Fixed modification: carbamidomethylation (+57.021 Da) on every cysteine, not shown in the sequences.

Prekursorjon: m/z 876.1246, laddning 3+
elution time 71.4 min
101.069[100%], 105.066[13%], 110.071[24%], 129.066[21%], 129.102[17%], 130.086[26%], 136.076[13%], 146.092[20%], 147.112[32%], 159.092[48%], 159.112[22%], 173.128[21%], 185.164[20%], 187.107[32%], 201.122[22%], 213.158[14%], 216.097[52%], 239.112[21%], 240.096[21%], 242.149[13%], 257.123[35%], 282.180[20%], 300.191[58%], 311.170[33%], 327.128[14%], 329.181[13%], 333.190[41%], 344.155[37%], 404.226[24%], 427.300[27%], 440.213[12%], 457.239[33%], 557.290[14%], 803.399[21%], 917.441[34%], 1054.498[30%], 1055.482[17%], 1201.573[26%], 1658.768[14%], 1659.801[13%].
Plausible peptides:
- ISQQISVIVTNELFHNGNVEAWK (prob. 99%)
PTMs: none
Elemental formula: C118H184N32O36
Bonds covered: 11 of 22
Protein: Uncharacterized protein (HMPREF9195_01617, A0AA87NTY4)
Observed mass: 2625.352 Da
Fragment annotation: immonium Q 101.069 | immonium H 110.071 | y1-H2O 129.102 | y1-NH3 130.086 | y1 147.112 | immonium W 159.092 | int(SV-CO) 159.112 | a2 173.128 | int(VI-CO) 185.164 | int(SV) 187.107 | b2 201.122 | int(VI) 213.158 | int(SQ) 216.097 | int(QI) 242.149 | int(QQ) 257.123 | int(ISV-H2O) 282.180 | int(ISV) 300.191 | b3-H2O 311.170 | b3 329.181 | y2 333.190 | int(SQQ) 344.155 | y3 404.226 | b4-NH3 440.213 | b4 457.239 | y7 803.399 | y8 917.441 | y9 1054.498 | y10 1201.573 | y14 1658.768

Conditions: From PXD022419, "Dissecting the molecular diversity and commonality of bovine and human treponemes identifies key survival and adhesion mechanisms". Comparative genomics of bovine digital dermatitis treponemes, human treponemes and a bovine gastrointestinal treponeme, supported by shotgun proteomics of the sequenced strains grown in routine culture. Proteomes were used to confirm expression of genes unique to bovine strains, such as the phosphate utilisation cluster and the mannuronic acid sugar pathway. Sample details: material: cell pellet. The digestion used trypsin. Spectra from Q Exactive.